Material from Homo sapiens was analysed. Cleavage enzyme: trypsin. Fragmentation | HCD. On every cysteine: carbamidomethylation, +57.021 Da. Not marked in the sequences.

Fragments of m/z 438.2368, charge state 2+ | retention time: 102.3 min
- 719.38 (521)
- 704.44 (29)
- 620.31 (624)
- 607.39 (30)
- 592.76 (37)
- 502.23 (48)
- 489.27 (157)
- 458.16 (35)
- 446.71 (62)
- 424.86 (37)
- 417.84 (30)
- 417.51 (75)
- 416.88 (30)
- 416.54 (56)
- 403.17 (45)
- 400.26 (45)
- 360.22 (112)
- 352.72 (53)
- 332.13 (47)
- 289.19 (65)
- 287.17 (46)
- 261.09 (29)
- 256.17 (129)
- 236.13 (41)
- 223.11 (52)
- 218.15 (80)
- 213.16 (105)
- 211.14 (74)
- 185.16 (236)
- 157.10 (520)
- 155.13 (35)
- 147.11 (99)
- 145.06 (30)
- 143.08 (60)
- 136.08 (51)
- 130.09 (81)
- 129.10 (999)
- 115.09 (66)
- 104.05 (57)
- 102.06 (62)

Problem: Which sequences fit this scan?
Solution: (carb)-IVMEAAAK (high, 99%)

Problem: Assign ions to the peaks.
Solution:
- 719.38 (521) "y7"
- 704.44 (29) "none"
- 620.31 (624) "y6"
- 607.39 (30) "none"
- 592.76 (37) "none"
- 502.23 (48) "none"
- 489.27 (157) "y5"
- 458.16 (35) "none"
- 446.71 (62) "none"
- 424.86 (37) "none"
- 417.84 (30) "none"
- 417.51 (75) "none"
- 416.88 (30) "none"
- 416.54 (56) "none"
- 403.17 (45) "internal MEAA"
- 400.26 (45) "none"
- 360.22 (112) "y4"
- 352.72 (53) "none"
- 332.13 (47) "internal MEA"
- 289.19 (65) "y3"
- 287.17 (46) "none"
- 261.09 (29) "internal ME"
- 256.17 (129) "b2"
- 236.13 (41) "none"
- 223.11 (52) "none"
- 218.15 (80) "y2"
- 213.16 (105) "none"
- 211.14 (74) "none"
- 185.16 (236) "none"
- 157.10 (520) "b1"
- 155.13 (35) "none"
- 147.11 (99) "y1"
- 145.06 (30) "none"
- 143.08 (60) "internal AA"
- 136.08 (51) "none"
- 130.09 (81) "y1-NH3"
- 129.10 (999) "a1"
- 115.09 (66) "internal AA-CO"
- 104.05 (57) "M immonium"
- 102.06 (62) "E immonium"

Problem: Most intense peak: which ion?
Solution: m/z 129.10 is labelled a1, which refers to the first residue (I), charge 1+, minus CO.